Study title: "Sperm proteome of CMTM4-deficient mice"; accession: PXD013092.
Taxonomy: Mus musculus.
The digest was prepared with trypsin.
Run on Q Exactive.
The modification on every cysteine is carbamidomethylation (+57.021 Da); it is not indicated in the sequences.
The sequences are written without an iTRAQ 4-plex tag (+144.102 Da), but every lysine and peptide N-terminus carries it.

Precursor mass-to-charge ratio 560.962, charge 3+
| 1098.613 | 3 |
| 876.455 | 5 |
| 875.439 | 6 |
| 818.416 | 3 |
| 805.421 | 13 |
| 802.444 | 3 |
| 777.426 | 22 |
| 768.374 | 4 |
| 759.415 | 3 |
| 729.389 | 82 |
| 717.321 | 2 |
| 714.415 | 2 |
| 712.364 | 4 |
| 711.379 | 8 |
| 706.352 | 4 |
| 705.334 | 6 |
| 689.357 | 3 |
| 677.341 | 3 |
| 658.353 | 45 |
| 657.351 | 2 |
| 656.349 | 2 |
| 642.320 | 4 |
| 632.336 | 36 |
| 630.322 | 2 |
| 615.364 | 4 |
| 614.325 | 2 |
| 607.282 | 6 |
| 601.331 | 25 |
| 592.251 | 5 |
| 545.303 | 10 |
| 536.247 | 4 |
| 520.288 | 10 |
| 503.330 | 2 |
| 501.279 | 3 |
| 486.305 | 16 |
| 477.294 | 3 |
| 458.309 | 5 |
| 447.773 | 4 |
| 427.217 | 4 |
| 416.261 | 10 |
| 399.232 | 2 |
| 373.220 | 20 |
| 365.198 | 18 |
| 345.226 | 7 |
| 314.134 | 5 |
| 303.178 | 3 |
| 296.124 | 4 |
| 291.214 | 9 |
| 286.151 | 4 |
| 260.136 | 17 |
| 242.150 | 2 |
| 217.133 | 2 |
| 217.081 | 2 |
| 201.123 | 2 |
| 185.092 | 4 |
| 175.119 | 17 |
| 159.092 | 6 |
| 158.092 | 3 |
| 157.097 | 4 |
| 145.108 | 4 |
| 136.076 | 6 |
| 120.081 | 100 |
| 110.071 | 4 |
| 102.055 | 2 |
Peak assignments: 175.119 [y1]; 303.178 [y2]; 416.261 [y3]; 545.303 [y4]; 632.336 [y5]; 729.389 [y6]; 365.198 [y6++]; 876.455 [y7]; 711.379 [y12++]; 260.136 [b1]; 373.220 [b2]; 486.305 [b3]; 601.331 [b4]; 658.353 [b5]; 805.421 [b6]; 158.092 [y1-NH3]; 286.151 [y2-NH3]; 399.232 [y3-NH3]; 614.325 [y5-H2O]; 712.364 [y6-NH3]; 345.226 [a2]; 458.309 [a3]; 777.426 [a6]; 157.097 [internal PS-CO]; 185.092 [internal PS]; 217.081 [internal SE]; 242.150 [internal LQ]; 296.124 [internal PSE-H2O]; 314.134 [internal PSE]; 427.217 [internal PSEL]; 102.055 [immonium E]; 120.081 [immonium F]; 145.108 [intact tag]
Peptide matches: {"DILDGFFPSELQR": 0.99}
Molecular formula: C74[13C]3H117N18[15N]O23
Theoretical neutral mass: 1679.8641 Da
Share of listed intensity explained: 81%
Backbone bonds with an ion: 12 of 12
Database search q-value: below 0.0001
Precursor neutral mass: 1679.864 Da
Order not shown by the fragments: none